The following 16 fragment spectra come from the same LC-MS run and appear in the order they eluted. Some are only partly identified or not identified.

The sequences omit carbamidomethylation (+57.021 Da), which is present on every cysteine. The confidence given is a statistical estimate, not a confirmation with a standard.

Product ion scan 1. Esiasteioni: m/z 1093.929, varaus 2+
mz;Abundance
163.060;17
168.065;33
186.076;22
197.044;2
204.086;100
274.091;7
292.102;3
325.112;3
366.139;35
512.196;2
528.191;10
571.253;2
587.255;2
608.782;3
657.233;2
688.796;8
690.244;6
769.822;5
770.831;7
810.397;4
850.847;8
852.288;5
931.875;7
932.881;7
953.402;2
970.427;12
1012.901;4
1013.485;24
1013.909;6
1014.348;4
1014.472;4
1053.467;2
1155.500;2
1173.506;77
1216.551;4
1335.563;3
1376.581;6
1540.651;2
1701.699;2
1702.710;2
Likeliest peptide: none found

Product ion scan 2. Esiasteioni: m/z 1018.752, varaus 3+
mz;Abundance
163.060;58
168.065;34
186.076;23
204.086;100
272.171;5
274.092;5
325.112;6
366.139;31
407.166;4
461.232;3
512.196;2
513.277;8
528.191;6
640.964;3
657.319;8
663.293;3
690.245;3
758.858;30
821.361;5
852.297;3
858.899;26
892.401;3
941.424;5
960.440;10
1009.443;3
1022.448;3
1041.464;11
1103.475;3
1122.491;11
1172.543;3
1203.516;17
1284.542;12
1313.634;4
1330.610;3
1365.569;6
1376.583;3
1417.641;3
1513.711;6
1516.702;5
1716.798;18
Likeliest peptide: AEPPLNASASDQGEK plus an N-glycan near 1541 Da; its composition is open (very likely, 90%)
Fragment annotation:
204.086: oxonium HexNAc
168.065: oxonium HexNAc-2H2O
366.139: oxonium HexHexNAc
858.899: Y1^2
186.076: oxonium HexNAc-H2O
1716.798: Y1
1203.516: Y5^2
1122.491: Y4^2
1041.464: Y3^2
960.440: Y2^2
657.319: y(13)^2
528.191: oxonium Hex2HexNAc
1513.711: Y0
821.361: y(8)
1313.634: y(13)
892.401: y(9)
461.232: y(4)
663.293: y(6)

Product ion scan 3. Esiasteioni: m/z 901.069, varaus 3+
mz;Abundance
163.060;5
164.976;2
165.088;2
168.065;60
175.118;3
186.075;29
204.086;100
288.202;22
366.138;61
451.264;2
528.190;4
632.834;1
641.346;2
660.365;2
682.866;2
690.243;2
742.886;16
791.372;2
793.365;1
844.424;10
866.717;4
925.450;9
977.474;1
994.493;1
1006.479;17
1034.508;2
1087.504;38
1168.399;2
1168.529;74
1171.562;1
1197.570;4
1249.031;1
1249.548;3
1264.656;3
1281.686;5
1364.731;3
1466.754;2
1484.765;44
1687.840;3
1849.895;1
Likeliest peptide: ITVHGN[Glycan:HexNAc3Hex5]GSLDIR (very likely, 90%)
Fragment annotation:
204.086: oxonium HexNAc
366.138: oxonium HexHexNAc
168.065: oxonium HexNAc-2H2O
1484.765: Y1
1087.504: Y5^2
186.075: oxonium HexNAc-H2O
288.202: y(2)
1006.479: Y4^2
742.886: Y1^2
844.424: Y2^2
925.450: Y3^2
1281.686: Y0
528.190: oxonium Hex2HexNAc
175.118: y(1)
1687.840: Y2
641.346: Y0^2
451.264: b(4)
660.365: y(6)
994.493: b(10)
977.474: b(10)-NH3
1849.895: Y3

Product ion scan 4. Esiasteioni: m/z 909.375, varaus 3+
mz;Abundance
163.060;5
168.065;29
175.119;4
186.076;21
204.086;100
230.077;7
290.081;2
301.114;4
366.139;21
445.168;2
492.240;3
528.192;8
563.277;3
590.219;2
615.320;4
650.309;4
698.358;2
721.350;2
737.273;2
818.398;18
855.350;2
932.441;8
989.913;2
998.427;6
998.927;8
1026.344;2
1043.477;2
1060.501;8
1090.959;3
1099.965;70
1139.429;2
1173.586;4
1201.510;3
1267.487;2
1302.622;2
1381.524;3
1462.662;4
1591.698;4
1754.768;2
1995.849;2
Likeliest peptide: NDAGSYECEIQNPASAN[Glycan:HexNAc2Hex2]R (very likely, 90%)
Fragment annotation:
204.086: oxonium HexNAc
1099.965: Y1^2
168.065: oxonium HexNAc-2H2O
366.139: oxonium HexHexNAc
186.076: oxonium HexNAc-H2O
998.927: Y0^2+i
528.192: oxonium Hex2HexNAc
230.077: b(2)
998.427: Y0^2
301.114: b(3)
615.320: y(6)
175.119: y(1)
1201.510: Y2^2
1381.524: b(12)
1267.487: b(11)
1995.849: Y0
290.081: internal-EC
1026.344: b(9)
1139.429: b(10)
855.350: Y3^3
445.168: b(5)
737.273: b(7)
590.219: b(6)-H2O

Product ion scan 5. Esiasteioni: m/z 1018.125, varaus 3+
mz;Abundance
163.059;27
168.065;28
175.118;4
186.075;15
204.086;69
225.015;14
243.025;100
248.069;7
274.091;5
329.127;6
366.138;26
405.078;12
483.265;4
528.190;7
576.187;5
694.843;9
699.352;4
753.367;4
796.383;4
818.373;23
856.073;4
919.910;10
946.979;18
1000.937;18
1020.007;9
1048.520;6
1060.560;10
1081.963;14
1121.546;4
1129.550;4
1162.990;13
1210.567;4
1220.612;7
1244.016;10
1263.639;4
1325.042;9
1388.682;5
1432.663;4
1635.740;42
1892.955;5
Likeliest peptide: no confident match

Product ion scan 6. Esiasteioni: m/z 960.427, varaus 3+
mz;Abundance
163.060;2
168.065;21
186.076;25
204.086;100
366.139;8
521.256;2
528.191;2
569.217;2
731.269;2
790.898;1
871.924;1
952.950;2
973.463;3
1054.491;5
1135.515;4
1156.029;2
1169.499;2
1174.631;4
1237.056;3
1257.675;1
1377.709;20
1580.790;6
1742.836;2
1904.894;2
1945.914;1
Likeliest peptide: no peptide assigned

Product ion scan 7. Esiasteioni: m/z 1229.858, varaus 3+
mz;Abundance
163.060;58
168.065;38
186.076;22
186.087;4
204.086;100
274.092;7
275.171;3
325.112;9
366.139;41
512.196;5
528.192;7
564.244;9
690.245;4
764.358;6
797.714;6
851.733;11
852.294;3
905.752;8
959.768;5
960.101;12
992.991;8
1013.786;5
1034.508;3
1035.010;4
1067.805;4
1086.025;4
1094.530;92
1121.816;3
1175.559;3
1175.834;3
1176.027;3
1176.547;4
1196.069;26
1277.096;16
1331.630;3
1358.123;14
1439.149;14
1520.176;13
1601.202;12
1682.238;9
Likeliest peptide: GQTAESLAVHNITVCEQK with an N-glycan of about 1703 Da, composition not settled (very likely, 90%)
Fragment annotation:
204.086: oxonium HexNAc
1094.530: Y1^2
366.139: oxonium HexHexNAc
168.065: oxonium HexNAc-2H2O
1196.069: Y2^2
186.076: oxonium HexNAc-H2O
1277.096: Y3^2
1358.123: Y4^2
1439.149: Y5^2
960.101: Y5^3+i
851.733: Y3^3
564.244: y(4)
905.752: Y4^3
992.991: Y0^2
528.192: oxonium Hex2HexNAc
797.714: Y2^3
764.358: y(6)
959.768: Y5^3
186.087: b(2)
275.171: y(2)

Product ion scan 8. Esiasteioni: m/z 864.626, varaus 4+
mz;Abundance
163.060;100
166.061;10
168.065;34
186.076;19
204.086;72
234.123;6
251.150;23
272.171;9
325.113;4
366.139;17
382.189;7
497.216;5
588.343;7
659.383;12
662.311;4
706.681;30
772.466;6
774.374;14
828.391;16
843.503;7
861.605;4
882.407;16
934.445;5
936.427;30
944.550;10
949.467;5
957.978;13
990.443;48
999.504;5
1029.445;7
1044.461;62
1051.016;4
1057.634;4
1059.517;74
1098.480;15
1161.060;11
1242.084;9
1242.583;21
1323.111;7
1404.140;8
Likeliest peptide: IHMDCSN[Glycan:HexNAc2Hex7]LTALATSKPR (very likely, 90%)
Fragment annotation:
1059.517: Y1^2
204.086: oxonium HexNAc
168.065: oxonium HexNAc-2H2O
936.427: Y5^3
706.681: Y1^3
251.150: b(2)
1242.583: Y3^2+i
186.076: oxonium HexNAc-H2O
366.139: oxonium HexHexNAc
882.407: Y4^3
828.391: Y3^3
774.374: Y2^3
957.978: Y0^2
659.383: y(6)
1161.060: Y2^2
944.550: y(9)
1242.084: Y3^2
272.171: y(2)
1404.140: Y5^2
588.343: y(5)
843.503: y(8)
1323.111: Y4^2
382.189: b(3)
772.466: y(7)
497.216: b(4)
1057.634: y(10)

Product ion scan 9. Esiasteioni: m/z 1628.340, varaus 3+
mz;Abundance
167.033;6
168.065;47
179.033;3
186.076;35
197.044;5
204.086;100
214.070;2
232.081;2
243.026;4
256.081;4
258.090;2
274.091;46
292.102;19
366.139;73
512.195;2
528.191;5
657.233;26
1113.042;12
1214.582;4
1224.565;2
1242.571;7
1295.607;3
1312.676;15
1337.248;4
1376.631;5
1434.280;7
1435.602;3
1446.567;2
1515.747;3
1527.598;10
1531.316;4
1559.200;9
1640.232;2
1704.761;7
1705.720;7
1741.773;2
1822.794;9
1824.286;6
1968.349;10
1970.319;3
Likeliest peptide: no peptide assigned

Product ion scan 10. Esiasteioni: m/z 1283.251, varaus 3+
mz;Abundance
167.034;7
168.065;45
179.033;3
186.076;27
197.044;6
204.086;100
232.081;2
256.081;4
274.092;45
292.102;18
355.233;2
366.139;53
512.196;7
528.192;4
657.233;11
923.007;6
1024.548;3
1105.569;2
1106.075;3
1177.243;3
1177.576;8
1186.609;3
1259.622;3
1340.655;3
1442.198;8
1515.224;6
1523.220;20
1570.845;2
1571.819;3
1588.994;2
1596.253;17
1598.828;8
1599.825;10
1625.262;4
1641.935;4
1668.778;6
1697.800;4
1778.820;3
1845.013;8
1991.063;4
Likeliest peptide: no peptide assigned

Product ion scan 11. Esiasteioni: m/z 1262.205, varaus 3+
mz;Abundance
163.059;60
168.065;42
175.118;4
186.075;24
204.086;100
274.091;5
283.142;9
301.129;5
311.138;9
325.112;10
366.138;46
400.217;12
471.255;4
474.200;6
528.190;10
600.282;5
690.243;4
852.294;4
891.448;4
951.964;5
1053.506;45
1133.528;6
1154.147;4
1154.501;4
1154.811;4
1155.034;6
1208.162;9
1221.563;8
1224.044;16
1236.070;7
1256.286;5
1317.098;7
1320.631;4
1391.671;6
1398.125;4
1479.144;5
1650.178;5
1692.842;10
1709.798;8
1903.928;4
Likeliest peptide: YFYLQAVNSEGQNLTR with an N-glycan of about 1882 Da, composition not settled (very likely, 90%)
Fragment annotation:
204.086: oxonium HexNAc
366.138: oxonium HexHexNAc
1053.506: Y1^2
168.065: oxonium HexNAc-2H2O
186.075: oxonium HexNAc-H2O
528.190: oxonium Hex2HexNAc
283.142: a(2)
311.138: b(2)
1236.070: Y3^2
1317.098: Y4^2
1155.034: Y2^2
474.200: b(3)
951.964: Y0^2
274.091: oxonium NeuAc-H2O
1398.125: Y5^2
175.118: y(1)

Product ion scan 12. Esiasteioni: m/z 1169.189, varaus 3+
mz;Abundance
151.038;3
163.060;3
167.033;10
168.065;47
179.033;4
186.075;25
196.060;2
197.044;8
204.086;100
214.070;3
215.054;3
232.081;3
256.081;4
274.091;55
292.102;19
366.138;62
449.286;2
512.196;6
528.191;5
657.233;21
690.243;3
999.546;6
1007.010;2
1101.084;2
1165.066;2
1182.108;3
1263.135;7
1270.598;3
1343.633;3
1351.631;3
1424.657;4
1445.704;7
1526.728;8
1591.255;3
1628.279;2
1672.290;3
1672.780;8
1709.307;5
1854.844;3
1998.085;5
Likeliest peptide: no reliable match

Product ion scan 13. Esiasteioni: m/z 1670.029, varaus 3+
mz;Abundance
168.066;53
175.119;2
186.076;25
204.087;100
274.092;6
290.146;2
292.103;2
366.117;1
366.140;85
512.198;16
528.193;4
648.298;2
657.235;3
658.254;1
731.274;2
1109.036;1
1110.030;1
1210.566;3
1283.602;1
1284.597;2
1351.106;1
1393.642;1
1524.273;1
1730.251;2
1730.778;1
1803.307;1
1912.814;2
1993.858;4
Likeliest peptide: no peptide assigned

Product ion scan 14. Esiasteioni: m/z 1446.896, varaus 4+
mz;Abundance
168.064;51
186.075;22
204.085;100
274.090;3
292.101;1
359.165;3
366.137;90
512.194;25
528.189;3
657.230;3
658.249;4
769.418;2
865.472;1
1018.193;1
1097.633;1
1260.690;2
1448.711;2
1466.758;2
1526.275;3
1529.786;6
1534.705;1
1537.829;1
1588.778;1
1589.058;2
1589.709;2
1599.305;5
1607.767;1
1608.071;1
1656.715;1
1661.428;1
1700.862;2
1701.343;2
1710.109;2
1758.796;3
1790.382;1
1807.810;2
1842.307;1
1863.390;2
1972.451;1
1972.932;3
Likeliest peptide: unassigned

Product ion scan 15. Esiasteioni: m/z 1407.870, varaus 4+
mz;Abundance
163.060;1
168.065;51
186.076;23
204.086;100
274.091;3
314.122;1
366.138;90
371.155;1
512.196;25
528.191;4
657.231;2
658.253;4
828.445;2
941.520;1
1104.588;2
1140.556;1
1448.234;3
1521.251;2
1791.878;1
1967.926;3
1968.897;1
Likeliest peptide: unidentified

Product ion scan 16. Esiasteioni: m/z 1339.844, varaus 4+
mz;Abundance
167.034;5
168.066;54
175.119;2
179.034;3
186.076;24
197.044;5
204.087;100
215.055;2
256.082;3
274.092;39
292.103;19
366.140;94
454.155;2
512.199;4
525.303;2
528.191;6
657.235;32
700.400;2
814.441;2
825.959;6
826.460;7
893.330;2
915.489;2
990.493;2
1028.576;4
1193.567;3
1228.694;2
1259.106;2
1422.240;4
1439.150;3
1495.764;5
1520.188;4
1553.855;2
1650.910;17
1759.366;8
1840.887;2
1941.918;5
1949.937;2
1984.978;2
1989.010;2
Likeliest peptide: unassigned

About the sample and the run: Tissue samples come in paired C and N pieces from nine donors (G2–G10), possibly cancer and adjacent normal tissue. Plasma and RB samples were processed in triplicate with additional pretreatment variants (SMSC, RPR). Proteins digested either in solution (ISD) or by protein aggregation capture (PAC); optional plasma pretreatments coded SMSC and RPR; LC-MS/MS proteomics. Digestion: trypsin. Peptides were fragmented with HCD.